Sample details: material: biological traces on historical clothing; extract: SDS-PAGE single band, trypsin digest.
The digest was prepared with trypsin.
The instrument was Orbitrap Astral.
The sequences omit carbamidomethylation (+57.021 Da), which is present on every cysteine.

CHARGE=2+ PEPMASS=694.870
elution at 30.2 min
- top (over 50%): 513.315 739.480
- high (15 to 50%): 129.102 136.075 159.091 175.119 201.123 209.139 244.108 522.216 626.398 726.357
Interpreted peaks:
  136.075 imm. Y
  159.091 imm. W
  175.119 y1
  244.108 b2
  513.315 y4
  626.398 y5
  739.480 y6
First choice: GWDYQLLPIQR
Conf.: very strong
Mods: none
Molecular formula: C65H97N17O17
Intensity explained: 70%
Observed mass: 1387.725 Da